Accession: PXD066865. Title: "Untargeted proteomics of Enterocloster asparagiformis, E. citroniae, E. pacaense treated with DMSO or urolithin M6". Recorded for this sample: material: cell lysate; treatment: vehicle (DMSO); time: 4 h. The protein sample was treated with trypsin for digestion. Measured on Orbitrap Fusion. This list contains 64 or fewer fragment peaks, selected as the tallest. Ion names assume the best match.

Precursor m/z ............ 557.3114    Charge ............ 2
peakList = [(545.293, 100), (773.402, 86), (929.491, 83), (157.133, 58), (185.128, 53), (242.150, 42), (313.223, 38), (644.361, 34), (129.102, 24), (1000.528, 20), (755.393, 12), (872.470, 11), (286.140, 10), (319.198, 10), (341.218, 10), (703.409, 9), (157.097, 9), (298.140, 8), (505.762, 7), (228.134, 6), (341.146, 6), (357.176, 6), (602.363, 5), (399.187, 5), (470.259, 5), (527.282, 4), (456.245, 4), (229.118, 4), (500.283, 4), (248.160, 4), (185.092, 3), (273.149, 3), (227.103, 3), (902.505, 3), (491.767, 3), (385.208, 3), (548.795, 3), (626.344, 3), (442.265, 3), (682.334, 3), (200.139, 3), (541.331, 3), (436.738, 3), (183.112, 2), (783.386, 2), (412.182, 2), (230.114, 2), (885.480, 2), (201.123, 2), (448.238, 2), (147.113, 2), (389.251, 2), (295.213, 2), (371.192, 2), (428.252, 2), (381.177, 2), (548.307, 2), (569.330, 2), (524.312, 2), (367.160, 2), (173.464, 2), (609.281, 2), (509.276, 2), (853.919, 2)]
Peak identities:
ion	m/z
y1-H2O	129.10
y1	147.11
int. GV	157.10
a2	157.13
b2	185.13
int. VE-CO	201.12
int. PE	227.10
int. AGV	228.13
int. VE	229.12
b3	242.15
y2	248.16
y5++	273.15
int. GVE	286.14
int. PEA	298.14
a4	313.22
y3	319.20
b4	341.22
int. AGVE	357.18
int. GVEV	385.21
int. PEAT	399.19
y8++	436.74
a5	442.27
y4	448.24
y9-H2O++	456.25
b5	470.26
y10-H2O++	491.77
y5-H2O	527.28
a6	541.33
y5	545.29
p-H2O++	548.31
p-NH3++	548.80
b6	569.33
y6-H2O	626.34
y6	644.36
y7-H2O	755.39
y7	773.40
y8	872.47
y9	929.49
y10	1000.53
Peptide call: LAGVEVPEATK
Posterior probability: 99%
Other possibilities: none close
Modified residues: none | Calculated monoisotopic mass: 1112.6077 Da | Precursor mass error: +0.5 ppm | Backbone bonds with an ion: 10 of 10 | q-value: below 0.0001 | From protein: Aldehyde-alcohol dehydrogenase (CLOSTASPAR_00305, C0CTK7) | Protein positions: 320-330 | Precursor neutral mass: 1112.608 Da